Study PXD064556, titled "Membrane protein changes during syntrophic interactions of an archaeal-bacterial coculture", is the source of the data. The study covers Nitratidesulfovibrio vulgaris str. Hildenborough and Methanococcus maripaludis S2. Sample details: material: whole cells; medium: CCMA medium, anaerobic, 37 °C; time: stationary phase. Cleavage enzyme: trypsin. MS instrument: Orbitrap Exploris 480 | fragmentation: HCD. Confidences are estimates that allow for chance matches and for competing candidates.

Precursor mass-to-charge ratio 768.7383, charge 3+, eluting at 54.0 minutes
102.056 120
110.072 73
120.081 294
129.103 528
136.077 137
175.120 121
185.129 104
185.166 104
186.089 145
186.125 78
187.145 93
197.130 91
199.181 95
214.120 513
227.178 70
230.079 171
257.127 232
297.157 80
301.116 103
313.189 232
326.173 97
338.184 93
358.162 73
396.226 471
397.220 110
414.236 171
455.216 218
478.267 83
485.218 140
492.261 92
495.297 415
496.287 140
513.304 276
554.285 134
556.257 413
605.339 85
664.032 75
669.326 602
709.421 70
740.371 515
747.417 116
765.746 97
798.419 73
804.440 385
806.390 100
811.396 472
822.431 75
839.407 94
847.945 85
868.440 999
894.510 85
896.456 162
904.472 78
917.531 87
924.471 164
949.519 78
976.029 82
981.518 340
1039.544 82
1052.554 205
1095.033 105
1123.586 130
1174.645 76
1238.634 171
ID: VNVTVPVEEVDAALGAAIAM[Oxidation]YR
Match probability: 0.99
Modified residues: oxidation on M20
Elemental formula: C101H166N26O33S
Calculated monoisotopic mass: 2303.1831 Da
Mass error: +4.3 ppm
Intensity explained: 61%
Bond coverage: 15 of 21
Taxon: Nitratidesulfovibrio vulgaris
Stretches of unproven order: V1-N2, P6-V7, E8-V10, G15-A16, A17-I18
Peak annotations:
102.056 120 imm E
110.072 73 unassigned
120.081 294 unassigned
129.103 528 unassigned
136.077 137 imm Y
175.120 121 y1
185.129 104 int AL
185.166 104 unassigned
186.089 145 unassigned
186.125 78 a2
187.145 93 unassigned
197.130 91 int VP
199.181 95 unassigned
214.120 513 b2
227.178 70 unassigned
230.079 171 unassigned
257.127 232 unassigned
297.157 80 unassigned
301.116 103 unassigned
313.189 232 b3
326.173 97 int PVE
338.184 93 y2
358.162 73 int VEE
396.226 471 b4-H2O
397.220 110 unassigned
414.236 171 b4
455.216 218 int PVEE
478.267 83 unassigned
485.218 140 y3
492.261 92 y4-CH4SO
495.297 415 b5-H2O
496.287 140 unassigned
513.304 276 b5
554.285 134 int PVEEV
556.257 413 y4
605.339 85 y5-CH4SO
664.032 75 unassigned
669.326 602 unassigned
709.421 70 b7
740.371 515 y6
747.417 116 y7-CH4SO
765.746 97 unassigned
798.419 73 unassigned
804.440 385 y8-CH4SO
806.390 100 unassigned
811.396 472 unassigned
822.431 75 unassigned
839.407 94 y16-NH3^2+
847.945 85 unassigned
868.440 999 y8
894.510 85 unassigned
896.456 162 y17^2+
904.472 78 unassigned
917.531 87 unassigned
924.471 164 unassigned
949.519 78 unassigned
976.029 82 unassigned
981.518 340 y9
1039.544 82 unassigned
1052.554 205 y10
1095.033 105 unassigned
1123.586 130 y11
1174.645 76 unassigned
1238.634 171 y12